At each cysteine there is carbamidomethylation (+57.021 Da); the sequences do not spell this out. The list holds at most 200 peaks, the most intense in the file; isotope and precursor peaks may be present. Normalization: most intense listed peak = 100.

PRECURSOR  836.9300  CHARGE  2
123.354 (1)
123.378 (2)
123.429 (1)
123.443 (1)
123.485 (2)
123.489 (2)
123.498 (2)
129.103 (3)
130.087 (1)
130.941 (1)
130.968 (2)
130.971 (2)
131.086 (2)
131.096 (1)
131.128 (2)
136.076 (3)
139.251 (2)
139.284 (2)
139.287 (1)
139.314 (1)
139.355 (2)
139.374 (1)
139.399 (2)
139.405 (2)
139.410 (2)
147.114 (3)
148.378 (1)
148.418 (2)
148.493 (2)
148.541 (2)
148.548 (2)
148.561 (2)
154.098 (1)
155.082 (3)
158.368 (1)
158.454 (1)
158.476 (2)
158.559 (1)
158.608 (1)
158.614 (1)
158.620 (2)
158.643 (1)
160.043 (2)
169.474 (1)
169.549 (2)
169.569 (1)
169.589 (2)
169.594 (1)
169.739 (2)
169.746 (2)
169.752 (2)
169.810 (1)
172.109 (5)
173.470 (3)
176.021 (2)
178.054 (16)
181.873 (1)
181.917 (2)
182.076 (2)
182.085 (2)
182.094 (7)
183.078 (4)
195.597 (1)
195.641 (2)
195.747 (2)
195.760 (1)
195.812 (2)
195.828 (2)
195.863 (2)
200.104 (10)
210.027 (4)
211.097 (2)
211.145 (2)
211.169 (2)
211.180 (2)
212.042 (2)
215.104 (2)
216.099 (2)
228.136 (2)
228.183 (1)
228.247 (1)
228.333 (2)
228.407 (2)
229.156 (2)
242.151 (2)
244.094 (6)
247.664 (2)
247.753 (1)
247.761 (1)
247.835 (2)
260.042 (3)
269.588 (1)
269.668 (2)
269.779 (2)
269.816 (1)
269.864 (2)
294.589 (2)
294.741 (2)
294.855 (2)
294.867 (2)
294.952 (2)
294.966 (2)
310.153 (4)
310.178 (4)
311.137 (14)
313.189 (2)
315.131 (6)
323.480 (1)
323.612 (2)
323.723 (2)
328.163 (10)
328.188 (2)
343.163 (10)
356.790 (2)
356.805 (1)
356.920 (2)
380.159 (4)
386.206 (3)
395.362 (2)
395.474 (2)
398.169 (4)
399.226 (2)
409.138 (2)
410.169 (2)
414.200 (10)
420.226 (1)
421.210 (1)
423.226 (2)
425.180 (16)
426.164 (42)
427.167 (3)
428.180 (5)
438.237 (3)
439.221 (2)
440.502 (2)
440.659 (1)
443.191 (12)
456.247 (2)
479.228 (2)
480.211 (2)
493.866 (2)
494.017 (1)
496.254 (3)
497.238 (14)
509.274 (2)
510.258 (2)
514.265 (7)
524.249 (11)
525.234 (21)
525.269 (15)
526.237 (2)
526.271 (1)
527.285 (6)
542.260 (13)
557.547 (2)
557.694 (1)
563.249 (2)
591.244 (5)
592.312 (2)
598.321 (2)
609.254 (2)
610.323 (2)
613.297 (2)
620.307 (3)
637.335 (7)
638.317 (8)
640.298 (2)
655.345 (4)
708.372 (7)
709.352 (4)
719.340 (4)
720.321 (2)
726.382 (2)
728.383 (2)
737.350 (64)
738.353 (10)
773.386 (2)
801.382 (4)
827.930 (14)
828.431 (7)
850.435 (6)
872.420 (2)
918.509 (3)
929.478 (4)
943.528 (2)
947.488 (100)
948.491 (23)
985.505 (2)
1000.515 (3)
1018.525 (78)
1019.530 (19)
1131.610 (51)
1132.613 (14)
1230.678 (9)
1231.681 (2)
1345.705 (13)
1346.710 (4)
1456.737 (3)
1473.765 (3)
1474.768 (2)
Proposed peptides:
#1 QAQDVIAPLPDSQYK	99%
Elemental formula: C74H117N19O25 | Calculated mass: 1671.8468 Da | Precursor mass error: -0.8 ppm | Intensity explained: 74% | Bond coverage: 13 of 14 | From protein: Putative octaprenyl diphosphate synthase (IspB, Q1Q7B3) | Species: Kuenenia stuttgartiensis
Peaks accounted for: 947.49: y8, 1018.53: y9, 737.35: y6, 1131.61: y10, 426.16: b4-NH3, 948.49: y8 isotope, 525.23: b5-NH3, 1019.53: y9 isotope, 425.18: b4-H2O, 525.27: y4, 1132.61: y10 isotope, 311.14: b3-NH3, 827.93: parent-H2O^2+, 1345.71: y12, 542.26: b5, 443.19: b4, 524.25: b5-H2O, 738.35: y6 isotope, 328.16: b3, 200.10: b2, 343.16: internal QDV, 414.20: internal AQDV, 1230.68: y11, 638.32: b6-NH3, 828.43: parent-H2O^2+ isotope, 637.34: b6-H2O, 182.09: b2-H2O, 514.27: a5, 708.37: b7-H2O, 244.09: internal QD, 850.44: y7, 315.13: internal AQD, 172.11: a2, 428.18: internal PDSQ, 591.24: internal PDSQY, 655.35: b6, 719.34: y6-H2O, 310.18: y2, 310.15: b3-H2O, 1346.71: y12 isotope, 709.35: b7-NH3, 183.08: b2-NH3, 929.48: y8-H2O, 1473.77: y13, 427.17: b4-NH3 isotope, 147.11: y1, 918.51: b9-H2O, 1000.52: y9-H2O, 136.08: imm. Y, 129.10: y1-H2O, 438.24: y3, 1456.74: y13-NH3, 211.15: internal PL, 526.24: b5-NH3 isotope, 726.38: b7, 1231.68: y11 isotope, 328.19: internal DVI, 399.23: internal DVIA, 510.26: internal PLPDS, 215.10: internal DV, 216.10: internal SQ, 640.30: y5, 423.23: internal PLPD, 728.38: y13-H2O^2+, 456.25: internal QDVI, 1474.77: y13 isotope, 720.32: y6-NH3, 421.21: y3-NH3, 420.23: y3-H2O, 526.27: y4 isotope, 130.09: y1-NH3

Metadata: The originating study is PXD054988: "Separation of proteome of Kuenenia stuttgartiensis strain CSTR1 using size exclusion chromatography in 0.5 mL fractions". Sample from Candidatus Kuenenia stuttgartensis. The sample: run type: fraction series; strain: CSTR1; material: cell extract; extract: size exclusion fraction F17 (0.5 mL); fraction: F17. Cleaved with trypsin. Fragmentation by HCD; spectra measured on Orbitrap Fusion.